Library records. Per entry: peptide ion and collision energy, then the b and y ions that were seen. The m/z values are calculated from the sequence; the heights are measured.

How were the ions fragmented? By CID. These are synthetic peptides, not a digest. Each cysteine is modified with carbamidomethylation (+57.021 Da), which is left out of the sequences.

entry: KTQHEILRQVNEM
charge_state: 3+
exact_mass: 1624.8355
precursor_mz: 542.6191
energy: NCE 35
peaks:
* 279.1009|20 = y2+
* 312.6586|20 = b5++
* 369.2007|50 = b6++
* 393.1439|30 = y3+
* 425.7427|40 = b7++
* 492.2122|10 = y4+
* 495.2674|20 = b4+
* 501.7737|10 = y8++
* 503.7932|40 = b8++
* 567.8226|30 = b9++
* 617.3568|240 = b10++
* 620.2708|10 = y5+
* 624.3100|10 = b5+
* 674.3782|420 = b11++
* 737.3940|10 = b6+
* 738.8995|999 = b12++
* 749.3776|70 = y12++
* 776.3719|10 = y6+
* 889.4560|20 = y7+

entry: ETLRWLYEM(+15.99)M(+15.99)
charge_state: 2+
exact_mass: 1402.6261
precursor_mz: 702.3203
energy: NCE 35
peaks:
* 313.0887|220 = y2+
* 442.1312|210 = y3+
* 500.2827|170 = b4+
* 530.7332|20 = y7++
* 546.2797|20 = b8++
* 587.2752|110 = y8++
* 605.1946|999 = y4+
* 619.7974|120 = b9++
* 637.7990|50 = y9++
* 686.3621|100 = b5+
* 718.2786|80 = y5+
* 799.4461|899 = b6+
* 904.3579|190 = y6+
* 962.5094|579 = b7+
* 1060.4591|60 = y7+
* 1091.5520|300 = b8+
* 1173.5431|20 = y8+
* 1238.5874|130 = b9+

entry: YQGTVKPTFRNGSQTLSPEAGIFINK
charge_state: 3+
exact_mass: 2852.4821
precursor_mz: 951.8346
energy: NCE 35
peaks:
* 292.1292|40 = b2+
* 317.6998|10 = y5++
* 339.1845|20 = b6++
* 349.1506|20 = b3+
* 374.2398|50 = y3+
* 387.7109|20 = b7++
* 438.2347|10 = b8++
* 450.1983|40 = b4+
* 494.7767|10 = y9++
* 521.3082|120 = y4+
* 549.2667|50 = b5+
* 589.8195|30 = b10++
* 594.8348|10 = y11++
* 634.3923|20 = y5+
* 675.3517|20 = b12++
* 677.3617|60 = b6+
* 691.4138|50 = y6+
* 718.8677|30 = b13++
* 752.9039|20 = y14++
* 762.4509|130 = y7+
* 774.4145|50 = b7+
* 781.4147|20 = y15++
* 782.8970|70 = b14++
* 833.4208|50 = b15++
* 838.4361|20 = y16++
* 875.4622|60 = b8+
* 889.9628|140 = b16++
* 891.4935|120 = y8+
* 916.4867|150 = y17++
* 933.4789|470 = b17++
* 982.0052|20 = b18++
* 988.5462|260 = y9+
* 990.0209|110 = y18++
* 1022.5306|50 = b9+
* 1046.5265|150 = b19++
* 1075.5782|190 = y10+
* 1082.0450|110 = b20++
* 1089.0712|999 = y20++
* 1110.5558|300 = b21++
* 1178.6317|30 = b10+
* 1188.6624|70 = y11+
* 1202.6528|30 = y22++
* 1240.6321|290 = b23++
* 1253.1766|50 = y23++
* 1281.6874|440 = y24++
* 1289.7100|80 = y12+
* 1292.6746|40 = b11+
* 1297.1741|50 = b24++
* 1345.7167|40 = y25++
* 1354.1956|20 = b25++
* 1417.7686|30 = y13+
* 1561.8220|30 = y15+
* 1564.7866|10 = b14+
* 1778.9185|20 = b16+

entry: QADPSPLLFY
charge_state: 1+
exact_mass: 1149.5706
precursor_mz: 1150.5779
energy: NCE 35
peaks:
* 499.2147|10 = b5+
* 652.3705|380 = y5+
* 709.3515|110 = b7+
* 739.4025|20 = y6+
* 822.4356|500 = b8+
* 836.4553|529 = y7+
* 951.4822|330 = y8+
* 969.5040|999 = b9+

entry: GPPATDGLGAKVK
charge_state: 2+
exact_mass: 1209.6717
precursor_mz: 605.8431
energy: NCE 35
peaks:
* 246.1812|30 = y2+
* 252.1343|40 = b3+
* 323.1714|60 = b4+
* 374.2762|40 = y3+
* 424.2191|50 = b5+
* 445.3133|30 = y4+
* 480.2797|30 = y10++
* 483.2562|30 = b11++
* 502.3347|100 = y5+
* 528.8060|270 = y11++
* 532.7904|60 = b12++
* 539.2460|190 = b6+
* 577.3324|120 = y12++
* 596.2675|999 = b7+
* 615.4188|30 = y6+
* 672.4403|380 = y7+
* 709.3515|40 = b8+
* 766.3730|30 = b9+
* 787.4672|160 = y8+
* 837.4101|30 = b10+
* 888.5149|220 = y9+
* 959.5520|130 = y10+
* 965.5051|60 = b11+
* 1056.6047|559 = y11+
* 1064.5735|140 = b12+